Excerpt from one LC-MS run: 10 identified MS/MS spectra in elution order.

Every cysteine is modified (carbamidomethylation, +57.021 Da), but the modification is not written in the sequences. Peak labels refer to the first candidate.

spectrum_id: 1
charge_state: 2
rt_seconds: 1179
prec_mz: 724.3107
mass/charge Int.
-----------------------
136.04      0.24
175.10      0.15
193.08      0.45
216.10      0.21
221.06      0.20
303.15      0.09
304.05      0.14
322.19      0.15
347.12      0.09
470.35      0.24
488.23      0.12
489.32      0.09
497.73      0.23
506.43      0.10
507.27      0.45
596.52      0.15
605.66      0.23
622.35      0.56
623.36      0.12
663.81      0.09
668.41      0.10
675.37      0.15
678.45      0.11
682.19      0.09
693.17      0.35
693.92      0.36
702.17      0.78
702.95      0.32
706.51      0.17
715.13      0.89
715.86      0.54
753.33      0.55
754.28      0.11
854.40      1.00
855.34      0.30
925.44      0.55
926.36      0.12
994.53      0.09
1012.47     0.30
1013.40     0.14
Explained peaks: 175.10 -> y1 +R, 507.27 -> y5, 622.35 -> y6 +D, 753.33 -> y7 +M, 854.40 -> y8 +T, 925.44 -> y9 +A, 1012.47 -> y10 +S, 221.06 -> b2 +GY, 322.19 -> b3 +T, 994.53 -> y10-H2O, 497.73 -> y10-H2O^2+, 304.05 -> b3-H2O, 193.08 -> a2, 715.13 -> precursor-H2O^2+, 136.04 -> Y immonium, 623.36 -> y6 13C, 754.28 -> y7 13C, 855.34 -> y8 13C, 926.36 -> y9 13C, 1013.40 -> y10 13C
Best hit: GYTNSATMDSSASR
Probability: 0.99

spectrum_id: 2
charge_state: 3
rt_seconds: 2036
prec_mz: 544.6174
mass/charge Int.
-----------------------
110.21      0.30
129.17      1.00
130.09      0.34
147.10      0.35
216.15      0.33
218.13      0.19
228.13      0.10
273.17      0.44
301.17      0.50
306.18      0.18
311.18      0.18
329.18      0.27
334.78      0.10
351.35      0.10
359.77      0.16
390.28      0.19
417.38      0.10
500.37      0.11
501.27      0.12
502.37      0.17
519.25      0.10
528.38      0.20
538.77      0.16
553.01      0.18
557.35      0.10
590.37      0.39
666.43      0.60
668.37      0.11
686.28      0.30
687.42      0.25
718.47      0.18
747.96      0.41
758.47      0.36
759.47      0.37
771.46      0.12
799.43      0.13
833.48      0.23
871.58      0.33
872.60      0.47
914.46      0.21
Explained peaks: 147.10 -> y1 +K, 218.13 -> y2 +A, 390.28 -> y4 +TA, 519.25 -> y5 +E, 590.37 -> y6 +A, 718.47 -> y7 +K, 359.77 -> y7^2+, 833.48 -> y8 +D, 417.38 -> y8^2+, 553.01 -> y11^2+ +TGL, 666.43 -> y14^2+ +GGL, 747.96 -> y15^2+ +Y, 301.17 -> b2 +HY, 528.38 -> b5 +GGL, 686.28 -> b7 +TG, 799.43 -> b8 +L, 914.46 -> b9 +D, 557.35 -> b11^2+ +KA, 129.17 -> y1-H2O, 501.27 -> y5-H2O, 668.37 -> b7-H2O, 273.17 -> a2, 502.37 -> y10^2+ or y5-NH3, 538.77 -> precursor-H2O^3+
Best hit: HYGGLTGLDKAETAAK
Probability: 0.99

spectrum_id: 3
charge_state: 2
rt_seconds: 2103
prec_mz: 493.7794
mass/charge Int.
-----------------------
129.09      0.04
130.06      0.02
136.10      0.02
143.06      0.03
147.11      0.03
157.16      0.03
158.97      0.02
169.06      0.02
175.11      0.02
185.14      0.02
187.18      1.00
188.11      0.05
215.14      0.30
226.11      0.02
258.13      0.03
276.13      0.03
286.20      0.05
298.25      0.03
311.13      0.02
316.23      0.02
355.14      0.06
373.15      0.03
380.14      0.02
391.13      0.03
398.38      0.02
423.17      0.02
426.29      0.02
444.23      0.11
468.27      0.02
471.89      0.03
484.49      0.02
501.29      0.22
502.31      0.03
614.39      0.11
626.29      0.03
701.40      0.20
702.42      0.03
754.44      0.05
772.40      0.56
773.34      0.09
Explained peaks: 147.11 -> y1 +K, 276.13 -> y2 +E, 444.23 -> y4 +PA, 501.29 -> y5 +G, 614.39 -> y6 +L, 701.40 -> y7 +S, 772.40 -> y8 +A, 215.14 -> b2 +TL, 286.20 -> b3 +A, 373.15 -> b4 +S, 129.09 -> y1-H2O, 426.29 -> y4-H2O, 754.44 -> y8-H2O, 355.14 -> b4-H2O, 468.27 -> b5-H2O, 187.18 -> a2, 502.31 -> y5 13C, 702.42 -> y7 13C, 773.34 -> y8 13C
Best hit: TLASLGPAEK
Probability: 0.99

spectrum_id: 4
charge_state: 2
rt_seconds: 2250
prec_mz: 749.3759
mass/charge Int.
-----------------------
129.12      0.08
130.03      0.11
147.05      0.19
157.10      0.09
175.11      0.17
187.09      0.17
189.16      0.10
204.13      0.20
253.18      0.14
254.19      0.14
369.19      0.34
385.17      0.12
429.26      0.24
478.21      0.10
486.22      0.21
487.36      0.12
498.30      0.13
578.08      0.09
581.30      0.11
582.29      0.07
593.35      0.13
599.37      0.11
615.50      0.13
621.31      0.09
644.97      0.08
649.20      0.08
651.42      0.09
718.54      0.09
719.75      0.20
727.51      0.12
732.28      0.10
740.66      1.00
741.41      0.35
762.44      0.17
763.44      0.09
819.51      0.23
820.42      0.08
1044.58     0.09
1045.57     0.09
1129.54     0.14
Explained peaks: 175.11 -> y1 +R, 1129.54 -> y9, 254.19 -> b2 +RP, 369.19 -> b3 +D, 157.10 -> y1-H2O, 129.12 -> a1, 740.66 -> precursor-H2O^2+
Best hit: RPDNYYATITQR
Probability: 0.90

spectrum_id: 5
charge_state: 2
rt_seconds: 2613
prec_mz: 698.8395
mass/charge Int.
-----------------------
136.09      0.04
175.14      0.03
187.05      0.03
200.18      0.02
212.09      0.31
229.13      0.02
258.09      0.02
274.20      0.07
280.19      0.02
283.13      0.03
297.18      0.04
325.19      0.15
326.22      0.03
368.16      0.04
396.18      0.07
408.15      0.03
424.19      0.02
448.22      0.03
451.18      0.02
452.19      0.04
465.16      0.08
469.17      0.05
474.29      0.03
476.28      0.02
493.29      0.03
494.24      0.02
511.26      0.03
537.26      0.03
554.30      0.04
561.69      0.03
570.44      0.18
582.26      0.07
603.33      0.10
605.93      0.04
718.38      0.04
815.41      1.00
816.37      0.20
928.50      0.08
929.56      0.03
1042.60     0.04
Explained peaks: 175.14 -> y1 +R, 274.20 -> y2 +V, 474.29 -> y4 +AE, 603.33 -> y5 +E, 718.38 -> y6 +D, 815.41 -> y7 +P, 408.15 -> y7^2+, 928.50 -> y8 +I, 1042.60 -> y9 +N, 570.44 -> y10^2+ +P, 605.93 -> y11^2+ +A, 187.05 -> b2 +AD, 258.09 -> b3 +A, 469.17 -> b5 +PN, 582.26 -> b6 +I, 451.18 -> b5-H2O, 452.19 -> b5-NH3, 554.30 -> a6, 816.37 -> y7 13C, 929.56 -> y8 13C
Best hit: ADAPNIPDEAEVR
Probability: 0.99

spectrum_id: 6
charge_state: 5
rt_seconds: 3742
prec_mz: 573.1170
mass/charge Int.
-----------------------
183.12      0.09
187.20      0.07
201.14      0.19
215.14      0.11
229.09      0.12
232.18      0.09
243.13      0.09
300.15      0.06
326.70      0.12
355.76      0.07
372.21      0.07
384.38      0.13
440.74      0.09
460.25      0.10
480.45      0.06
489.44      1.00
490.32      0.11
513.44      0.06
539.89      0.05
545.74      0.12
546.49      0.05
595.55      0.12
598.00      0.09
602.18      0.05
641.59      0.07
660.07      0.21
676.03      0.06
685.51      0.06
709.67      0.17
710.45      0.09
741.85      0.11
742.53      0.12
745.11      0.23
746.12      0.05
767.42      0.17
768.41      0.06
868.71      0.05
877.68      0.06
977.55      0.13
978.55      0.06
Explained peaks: 232.18 -> y2 +GR, 460.25 -> y4 +VE, 355.76 -> y6^2+ +HL, 767.42 -> y7 +G, 384.38 -> y7^2+, 440.74 -> y8^2+ +L, 977.55 -> y9 +P, 489.44 -> y9^2+, 545.74 -> y10^2+ +I, 243.13 -> b2 +LE, 372.21 -> b3 +E, 598.00 -> b11^2+, 741.85 -> b14^2+ +SSN, 676.03 -> b13-H2O^2+, 215.14 -> a2 or y2-NH3, 768.41 -> y7 13C, 978.55 -> y9 13C
Best hit: LEELKRPGTAVSSNTSTIPLGHLVEGR
Probability: 0.90

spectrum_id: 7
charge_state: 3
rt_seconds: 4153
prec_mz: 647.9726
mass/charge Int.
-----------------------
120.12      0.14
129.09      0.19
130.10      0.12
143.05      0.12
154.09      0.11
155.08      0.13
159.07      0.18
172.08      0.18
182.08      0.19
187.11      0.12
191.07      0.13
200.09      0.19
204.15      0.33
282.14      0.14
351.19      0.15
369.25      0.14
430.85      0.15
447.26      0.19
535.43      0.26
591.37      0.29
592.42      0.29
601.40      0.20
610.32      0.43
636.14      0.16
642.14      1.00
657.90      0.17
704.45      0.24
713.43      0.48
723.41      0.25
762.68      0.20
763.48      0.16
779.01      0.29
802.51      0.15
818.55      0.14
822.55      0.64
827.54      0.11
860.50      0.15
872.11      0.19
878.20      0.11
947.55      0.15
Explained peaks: 204.15 -> y2 +GK, 447.26 -> y5 +GSV, 610.32 -> y6 +Y, 723.41 -> y7 +I, 860.50 -> y8 +H, 430.85 -> y8^2+, 947.55 -> y9 +S, 591.37 -> y11^2+ +SF, 713.43 -> y13^2+ +ED, 779.01 -> y14^2+ +M, 822.55 -> y15^2+ +S, 872.11 -> y16^2+ +V, 200.09 -> b2 +QA, 129.09 -> y1-H2O, 187.11 -> y2-NH3, 704.45 -> y13-H2O^2+, 182.08 -> b2-H2O, 282.14 -> b3-NH3, 369.25 -> b4-NH3, 601.40 -> b11-H2O^2+, 657.90 -> b12-H2O^2+, 172.08 -> a2, 642.14 -> precursor-H2O^3+, 120.12 -> F immonium
Best hit: QAVSMEDSFSHIYGSVGK
Probability: 0.99

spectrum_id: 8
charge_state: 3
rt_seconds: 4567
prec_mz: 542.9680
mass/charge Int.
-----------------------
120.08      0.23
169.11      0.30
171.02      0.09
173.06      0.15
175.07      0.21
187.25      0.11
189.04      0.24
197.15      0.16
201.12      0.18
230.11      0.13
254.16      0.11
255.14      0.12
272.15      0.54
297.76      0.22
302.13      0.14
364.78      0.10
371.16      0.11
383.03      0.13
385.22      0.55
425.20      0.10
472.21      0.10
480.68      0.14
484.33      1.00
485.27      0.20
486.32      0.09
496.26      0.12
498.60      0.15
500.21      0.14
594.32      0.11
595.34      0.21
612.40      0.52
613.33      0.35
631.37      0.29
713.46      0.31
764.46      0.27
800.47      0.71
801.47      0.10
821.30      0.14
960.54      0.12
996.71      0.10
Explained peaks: 175.07 -> y1 +R, 272.15 -> y2 +P, 385.22 -> y3 +I, 484.33 -> y4 +V, 612.40 -> y5 +Q, 713.46 -> y6 +T, 800.47 -> y7 +S, 996.71 -> y9 +PV, 189.04 -> b2 +MG, 302.13 -> b3 +L, 631.37 -> b6 +TVE, 364.78 -> b7^2+ +P, 254.16 -> y2-H2O, 255.14 -> y2-NH3, 594.32 -> y5-H2O, 595.34 -> y5-NH3, 171.02 -> b2-H2O, 485.27 -> y4 13C, 801.47 -> y7 13C
Best hit: MGLTVEPVSTQVIPR
Probability: 0.99

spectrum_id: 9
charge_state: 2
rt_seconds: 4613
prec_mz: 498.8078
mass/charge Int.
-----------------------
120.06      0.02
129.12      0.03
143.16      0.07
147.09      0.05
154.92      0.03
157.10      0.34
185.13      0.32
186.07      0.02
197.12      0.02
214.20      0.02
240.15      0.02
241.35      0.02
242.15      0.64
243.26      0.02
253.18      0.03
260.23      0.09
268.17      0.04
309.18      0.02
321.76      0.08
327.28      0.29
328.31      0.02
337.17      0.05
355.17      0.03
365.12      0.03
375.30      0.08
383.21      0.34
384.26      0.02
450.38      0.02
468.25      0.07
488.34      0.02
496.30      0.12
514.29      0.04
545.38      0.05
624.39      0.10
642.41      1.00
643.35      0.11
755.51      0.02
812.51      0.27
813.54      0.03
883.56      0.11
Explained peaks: 147.09 -> y1 +K, 260.23 -> y2 +L, 375.30 -> y3 +D, 488.34 -> y4 +I, 545.38 -> y5 +G, 642.41 -> y6 +P, 321.76 -> y6^2+, 755.51 -> y7 +L, 812.51 -> y8 +G, 883.56 -> y9 +A, 185.13 -> b2 +LA, 242.15 -> b3 +G, 355.17 -> b4 +L, 129.12 -> y1-H2O, 624.39 -> y6-H2O, 337.17 -> b4-H2O, 157.10 -> a2, 214.20 -> a3, 327.28 -> a4, 643.35 -> y6 13C, 813.54 -> y8 13C
Best hit: LAGLPGIDLK
Probability: 0.99

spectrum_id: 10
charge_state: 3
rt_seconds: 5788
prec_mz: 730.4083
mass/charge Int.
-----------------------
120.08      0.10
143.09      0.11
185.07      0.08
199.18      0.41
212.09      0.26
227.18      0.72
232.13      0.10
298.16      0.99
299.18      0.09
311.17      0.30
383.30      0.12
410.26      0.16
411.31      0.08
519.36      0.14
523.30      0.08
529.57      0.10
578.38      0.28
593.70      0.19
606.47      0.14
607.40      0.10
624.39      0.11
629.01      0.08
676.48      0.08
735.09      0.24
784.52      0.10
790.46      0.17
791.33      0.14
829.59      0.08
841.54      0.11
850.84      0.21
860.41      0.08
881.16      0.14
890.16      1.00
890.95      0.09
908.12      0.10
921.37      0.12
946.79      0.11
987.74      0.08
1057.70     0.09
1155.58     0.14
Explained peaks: 232.13 -> y2 +GR, 790.46 -> y8, 921.37 -> y9 +M, 529.57 -> y10^2+ +H, 1155.58 -> y11 +P, 578.38 -> y11^2+, 629.01 -> y12^2+ +T, 735.09 -> y14^2+ +VL, 784.52 -> y15^2+ +V, 523.30 -> y15^3+, 841.54 -> y16^2+ +N, 890.16 -> y17^2+ +P, 593.70 -> y17^3+, 946.79 -> y18^2+ +L, 227.18 -> b2 +LL, 298.16 -> b3 +A, 676.48 -> y13-H2O^2+, 881.16 -> y17-H2O^2+, 199.18 -> a2, 383.30 -> a4
Best hit: LLALPNVVLTPHMGSATLEGR
Probability: 0.99

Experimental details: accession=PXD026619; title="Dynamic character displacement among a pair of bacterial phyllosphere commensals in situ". Organisms in this study: Rhizobium sp. Leaf68 and Sphingomonas sp. Leaf257. Two leaf commensal bacteria, Sphingomonas Leaf257 and Rhizobium Leaf68, were recovered from Arabidopsis phyllosphere after mono- or co-colonization and their proteomes compared. Growth on agar served as a reference to in planta conditions. The aim was to test whether co-occurrence shifts proteome allocation. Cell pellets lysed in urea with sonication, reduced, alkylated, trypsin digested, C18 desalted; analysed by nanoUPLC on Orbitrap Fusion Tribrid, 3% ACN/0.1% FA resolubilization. Proteolysis was carried out with trypsin. How were the spectra acquired? On Orbitrap Fusion, using HCD. MS2 resolution: low (0.5 m/z tolerance).